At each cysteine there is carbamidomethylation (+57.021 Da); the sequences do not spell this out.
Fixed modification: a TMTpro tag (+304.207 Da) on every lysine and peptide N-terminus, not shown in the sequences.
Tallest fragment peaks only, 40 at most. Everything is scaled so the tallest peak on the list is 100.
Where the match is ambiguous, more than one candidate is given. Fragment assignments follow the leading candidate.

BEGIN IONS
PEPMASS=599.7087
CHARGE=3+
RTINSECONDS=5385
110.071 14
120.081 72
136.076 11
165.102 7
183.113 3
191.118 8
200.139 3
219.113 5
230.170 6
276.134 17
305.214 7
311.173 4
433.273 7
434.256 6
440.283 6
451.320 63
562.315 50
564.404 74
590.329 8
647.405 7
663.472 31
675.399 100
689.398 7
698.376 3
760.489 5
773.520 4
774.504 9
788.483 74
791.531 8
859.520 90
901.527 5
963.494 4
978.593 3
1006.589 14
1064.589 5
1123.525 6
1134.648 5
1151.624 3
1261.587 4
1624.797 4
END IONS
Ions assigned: 120.081: immonium F, 191.118: int(AF-CO), 219.113: int(AF), 276.134: int(FQ), 305.214: tag ion, 433.273: b1, 451.320: y1, 562.315: b2, 564.404: y2, 647.405: a3, 663.472: y3, 675.399: b3, 760.489: a4, 773.520: y4-H2O, 774.504: y4-NH3, 788.483: b4, 791.531: y4, 859.520: b5, 978.593: a6, 1006.589: b6, 1134.648: b7
Leading candidate: QELLAFQVLK (99%)
PTMs: only the fixed ones; Precursor error: -0.8 ppm; Intensity explained: 86%; Source protein: Phosphatidylinositol 4-kinase beta (Pi4kb, O08561); Location: 571-580

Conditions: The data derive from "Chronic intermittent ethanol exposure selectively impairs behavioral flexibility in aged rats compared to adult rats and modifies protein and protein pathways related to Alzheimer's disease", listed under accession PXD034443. The sample comes from Rattus norvegicus. Experimental condition: material: hippocampus; time: young adult (8 weeks old at start); tmt mix: ethanol gavage and water gavage rats; fraction: 15. Proteins were proteolysed with trypsin. Which instrument? Q Exactive HF.